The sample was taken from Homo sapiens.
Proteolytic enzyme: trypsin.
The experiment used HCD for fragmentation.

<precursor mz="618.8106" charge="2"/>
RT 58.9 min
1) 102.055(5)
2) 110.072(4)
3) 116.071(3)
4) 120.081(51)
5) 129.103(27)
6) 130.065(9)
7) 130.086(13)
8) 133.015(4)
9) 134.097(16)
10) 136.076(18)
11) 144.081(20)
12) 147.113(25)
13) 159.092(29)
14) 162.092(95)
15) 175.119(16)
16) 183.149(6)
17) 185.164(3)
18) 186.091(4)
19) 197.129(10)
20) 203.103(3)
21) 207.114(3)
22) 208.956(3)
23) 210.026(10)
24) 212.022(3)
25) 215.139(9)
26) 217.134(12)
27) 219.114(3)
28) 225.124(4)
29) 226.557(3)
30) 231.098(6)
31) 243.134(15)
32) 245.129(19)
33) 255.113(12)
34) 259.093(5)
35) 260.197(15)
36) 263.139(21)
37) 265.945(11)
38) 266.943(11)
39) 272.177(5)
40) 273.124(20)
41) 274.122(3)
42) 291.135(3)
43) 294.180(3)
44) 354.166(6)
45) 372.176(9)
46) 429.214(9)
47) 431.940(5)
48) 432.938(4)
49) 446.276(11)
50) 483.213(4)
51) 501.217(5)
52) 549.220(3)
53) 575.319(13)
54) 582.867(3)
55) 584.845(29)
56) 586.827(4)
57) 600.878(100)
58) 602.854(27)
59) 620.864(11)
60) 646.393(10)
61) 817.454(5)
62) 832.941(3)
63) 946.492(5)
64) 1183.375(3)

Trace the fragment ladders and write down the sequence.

The 2+ precursor ion, m/z 618.8106, has neutral mass 1235.607 Da.

Starting from water plus a proton (19.018), the y series reads from the C-terminus:
y1 147.113: +128.095 = K
y2 260.197: +113.084 = L/I
y3 446.276: +186.079 = W
y4 575.319: +129.043 = E
y6 817.454: +242.135 = a gap, perhaps E + L/I, or K + N
y7 946.492: +129.038 = E
The whole peptide (MH+) lies 290.12 above the last y ion, matching a stretch that the mass alone does not identify

b series, N-terminal residue first, counted from a proton (1.007):
b? 291.135: +290.128 = a stretch that the mass alone does not identify
b? 549.220: +258.085 = possibly E + E

Given the precursor mass, the b ion at 549.220 and the y ion at 817.454 break bonds that are 129.05 apart: E
Given the precursor mass, the b ion at 549.220 and the y ion at 575.319 break bonds that are 113.08 apart: L/I

Result: [gap 290.128]EELEWLK, incomplete where a mass is shown. L stands for leucine or isoleucine, which have the same mass.

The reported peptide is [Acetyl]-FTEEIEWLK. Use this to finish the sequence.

290.128: [Acetyl]-FT, 290.127 by calculation
Whole peptide: calculated 1235.607 Da, measured 1235.607.

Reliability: very high, 99%
Annotation:
a1	162.092
Imm-F	120.081
Imm-W	159.092
y1-18	129.103
y1	147.113
a2	263.139
b2-18	273.124
y2	260.197
y1-17	130.086
y4	575.319
y3	446.276
int. EEI	372.176
int. IEW	429.214
int. EEI-18	354.166
int. EEIE	501.217
y7	946.492
y6	817.454
Imm-E	102.055
b2	291.135
b4	549.220